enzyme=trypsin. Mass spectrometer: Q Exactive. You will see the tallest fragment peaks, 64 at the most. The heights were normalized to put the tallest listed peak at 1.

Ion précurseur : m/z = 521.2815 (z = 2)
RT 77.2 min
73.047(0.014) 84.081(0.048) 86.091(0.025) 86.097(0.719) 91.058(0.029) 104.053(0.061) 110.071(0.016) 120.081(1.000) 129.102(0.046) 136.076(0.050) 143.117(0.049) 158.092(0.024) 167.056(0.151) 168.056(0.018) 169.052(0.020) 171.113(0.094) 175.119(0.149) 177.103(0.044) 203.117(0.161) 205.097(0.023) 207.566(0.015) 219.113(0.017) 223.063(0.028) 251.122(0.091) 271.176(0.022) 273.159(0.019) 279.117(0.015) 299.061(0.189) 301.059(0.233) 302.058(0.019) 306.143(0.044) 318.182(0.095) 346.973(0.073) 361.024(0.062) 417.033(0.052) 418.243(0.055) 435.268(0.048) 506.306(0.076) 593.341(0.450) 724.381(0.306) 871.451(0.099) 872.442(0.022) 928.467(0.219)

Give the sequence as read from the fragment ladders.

With m/z 521.2815 and charge 2+, the precursor has a neutral mass of 1040.548 Da.

Reading from the C-terminal end, the y series starts at water plus a proton (19.018):
y1 175.119: +156.101 = R
y3 435.268: +260.149 = tentatively F + L/I, order unknown
y4 506.306: +71.038 = A
y5 593.341: +87.035 = S
y6 724.381: +131.040 = M
y7 871.451: +147.070 = F
y8 928.467: +57.016 = G
MH+ - last y ion: 113.09 = L/I

From a start of one proton (1.007), the b ions read from the N-terminal end:
b2 171.113: +170.106 = tentatively A + V, or G + L/I, order unknown
b3 318.182: +147.069 = F

Sequence with mass gaps: LGFMSA<260.149>R. I and L are not distinguished.

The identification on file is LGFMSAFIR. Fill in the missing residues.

260.149 Da is FI, whose residues add up to 260.152.
Whole peptide: calculated 1040.548 Da, measured 1040.548.

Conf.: very high
Explained peaks:
120.081,imm(F)
86.097,imm(L/I)
593.341,y5
724.381,y6
928.467,y8
175.119,y1
871.451,y7
318.182,b3
171.113,b2
251.122,FM-CO internal
506.306,y4
104.053,imm(M)
418.243,y3-NH3
143.117,a2
435.268,y3
306.143,SAF internal
177.103,GF-CO internal
158.092,y1-NH3
205.097,GF internal
271.176,y2-NH3
219.113,AF internal
279.117,FM internal